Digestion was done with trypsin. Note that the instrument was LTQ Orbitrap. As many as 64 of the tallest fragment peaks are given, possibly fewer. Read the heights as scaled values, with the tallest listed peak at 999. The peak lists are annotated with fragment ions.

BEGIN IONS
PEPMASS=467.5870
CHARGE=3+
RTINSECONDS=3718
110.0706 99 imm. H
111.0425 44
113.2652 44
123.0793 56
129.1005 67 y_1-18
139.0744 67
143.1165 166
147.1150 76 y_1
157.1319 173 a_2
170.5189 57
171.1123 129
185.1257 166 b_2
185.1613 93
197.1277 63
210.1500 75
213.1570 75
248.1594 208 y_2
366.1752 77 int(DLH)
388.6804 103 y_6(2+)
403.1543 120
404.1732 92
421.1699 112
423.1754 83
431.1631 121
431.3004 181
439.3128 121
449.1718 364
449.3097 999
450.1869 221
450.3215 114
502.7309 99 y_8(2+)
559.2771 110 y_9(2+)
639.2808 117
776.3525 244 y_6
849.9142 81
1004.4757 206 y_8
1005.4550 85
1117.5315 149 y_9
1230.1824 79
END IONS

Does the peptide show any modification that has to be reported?
No, none.

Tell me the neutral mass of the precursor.
Take the m/z, subtract 1.00728, multiply what remains by 3, and you get 1399.739 Da.

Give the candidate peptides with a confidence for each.
1) IAVIDLHDFETK - 0.99